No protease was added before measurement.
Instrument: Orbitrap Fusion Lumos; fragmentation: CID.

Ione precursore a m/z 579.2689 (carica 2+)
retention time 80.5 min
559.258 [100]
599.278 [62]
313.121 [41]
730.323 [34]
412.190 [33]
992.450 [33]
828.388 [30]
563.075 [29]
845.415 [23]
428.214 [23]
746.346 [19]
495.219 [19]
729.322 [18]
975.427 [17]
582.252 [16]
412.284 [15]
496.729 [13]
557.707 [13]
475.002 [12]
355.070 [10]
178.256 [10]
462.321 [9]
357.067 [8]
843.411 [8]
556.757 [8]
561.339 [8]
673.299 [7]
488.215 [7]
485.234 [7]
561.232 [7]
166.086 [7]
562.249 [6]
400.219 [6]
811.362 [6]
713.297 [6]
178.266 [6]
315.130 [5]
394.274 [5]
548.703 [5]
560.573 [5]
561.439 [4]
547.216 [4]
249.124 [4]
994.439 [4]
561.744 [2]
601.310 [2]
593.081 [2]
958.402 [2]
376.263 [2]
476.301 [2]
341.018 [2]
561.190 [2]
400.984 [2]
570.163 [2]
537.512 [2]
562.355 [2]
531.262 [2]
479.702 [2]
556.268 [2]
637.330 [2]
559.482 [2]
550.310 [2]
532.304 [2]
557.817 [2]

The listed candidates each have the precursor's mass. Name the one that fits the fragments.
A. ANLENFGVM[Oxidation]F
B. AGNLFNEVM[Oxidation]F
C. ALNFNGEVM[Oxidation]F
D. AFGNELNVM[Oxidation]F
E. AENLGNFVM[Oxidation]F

E
Number of matched b and y ions: 8 for A, 6 for B, 6 for C, 6 for D and 14 for E.

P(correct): 99%
Fragment ions: y(1) = 166.086 | y(2) = 313.121 | y(3) = 412.190 | y(4) = 559.258 | y(5) = 673.299 | y(6) = 730.323 | y(7) = 843.411 | b(3) = 315.130 | b(4) = 428.214 | b(5) = 485.234 | b(6) = 599.278 | b(7) = 746.346 | b(8) = 845.415 | b(9) = 992.450 | y(2)-CH4SO = 249.124 | y(6)-NH3 = 713.297 | b(6)-NH3 = 582.252 | b(7)-NH3 = 729.322 | b(8)-NH3 = 828.388 | b(9)-NH3 = 975.427 | a(4) = 400.219